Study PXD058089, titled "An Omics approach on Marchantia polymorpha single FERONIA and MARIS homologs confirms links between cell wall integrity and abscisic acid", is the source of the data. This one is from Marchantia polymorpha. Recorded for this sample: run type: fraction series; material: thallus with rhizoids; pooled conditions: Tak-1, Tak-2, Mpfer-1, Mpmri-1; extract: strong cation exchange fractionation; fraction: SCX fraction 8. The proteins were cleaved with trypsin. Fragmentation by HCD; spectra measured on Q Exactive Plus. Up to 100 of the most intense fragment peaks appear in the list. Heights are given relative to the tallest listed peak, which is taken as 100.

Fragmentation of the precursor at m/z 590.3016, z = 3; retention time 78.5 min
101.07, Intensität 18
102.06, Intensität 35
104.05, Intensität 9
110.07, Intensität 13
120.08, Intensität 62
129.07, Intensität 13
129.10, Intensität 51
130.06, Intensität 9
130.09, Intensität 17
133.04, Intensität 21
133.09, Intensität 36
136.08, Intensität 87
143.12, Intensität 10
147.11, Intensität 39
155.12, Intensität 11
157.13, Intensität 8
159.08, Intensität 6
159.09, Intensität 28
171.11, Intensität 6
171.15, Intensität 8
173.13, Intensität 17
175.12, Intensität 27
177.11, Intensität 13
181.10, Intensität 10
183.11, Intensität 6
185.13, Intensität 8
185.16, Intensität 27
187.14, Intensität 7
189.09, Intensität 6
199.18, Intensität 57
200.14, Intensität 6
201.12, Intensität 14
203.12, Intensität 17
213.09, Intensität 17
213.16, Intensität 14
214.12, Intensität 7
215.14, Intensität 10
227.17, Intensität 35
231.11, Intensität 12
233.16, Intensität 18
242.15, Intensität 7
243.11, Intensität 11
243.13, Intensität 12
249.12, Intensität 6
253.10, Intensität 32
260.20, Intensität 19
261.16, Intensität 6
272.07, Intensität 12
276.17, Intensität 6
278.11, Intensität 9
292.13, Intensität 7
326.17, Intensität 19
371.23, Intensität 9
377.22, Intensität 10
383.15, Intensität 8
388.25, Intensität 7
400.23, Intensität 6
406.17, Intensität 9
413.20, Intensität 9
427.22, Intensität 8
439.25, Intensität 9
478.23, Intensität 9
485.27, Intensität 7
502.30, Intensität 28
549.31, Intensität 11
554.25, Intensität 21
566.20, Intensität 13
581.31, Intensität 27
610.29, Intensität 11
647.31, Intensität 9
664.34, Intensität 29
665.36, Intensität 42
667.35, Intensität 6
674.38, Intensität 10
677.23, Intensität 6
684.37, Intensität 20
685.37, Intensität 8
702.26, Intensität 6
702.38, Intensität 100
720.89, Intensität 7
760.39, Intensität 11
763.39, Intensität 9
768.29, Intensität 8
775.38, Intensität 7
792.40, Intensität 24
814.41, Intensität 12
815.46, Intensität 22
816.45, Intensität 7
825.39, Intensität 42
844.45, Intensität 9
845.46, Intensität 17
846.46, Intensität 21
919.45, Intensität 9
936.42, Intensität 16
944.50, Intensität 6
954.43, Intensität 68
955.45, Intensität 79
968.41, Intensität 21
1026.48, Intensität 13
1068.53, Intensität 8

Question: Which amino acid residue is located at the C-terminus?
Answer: Lysine, written K.

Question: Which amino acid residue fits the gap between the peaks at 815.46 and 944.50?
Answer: It works out to 129.04, which fits glutamate (E) (residue mass 129.04).

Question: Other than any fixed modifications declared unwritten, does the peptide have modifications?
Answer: Yes. To report: carbamidomethylation on C9.

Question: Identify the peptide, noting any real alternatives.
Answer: KFTPDLIEC[Carbamidomethyl]YNQLK
Match confidence: 0.99

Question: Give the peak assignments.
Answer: 101.07: imm Q, 102.06: imm E, 120.08: imm F, 129.10: y1-H2O, 130.09: y1-NH3, 133.04: imm C(cam), 136.08: imm Y, 147.11: y1, 260.20: y2, 276.17: b2, 326.17: internal PDL, 371.23: y3-NH3, 377.22: b3, 388.25: y3, 406.17: internal YNQ, 413.20: y6++, 427.22: internal TPDL, 439.25: internal PDLI, 485.27: y4-NH3, 502.30: y4, 566.20: internal C[Carbamidomethyl]YNQ, 665.36: y5, 684.37: b6-H2O, 702.38: b6, 815.46: b7, 825.39: y6, 936.42: y7-H2O, 944.50: b8, 954.43: y7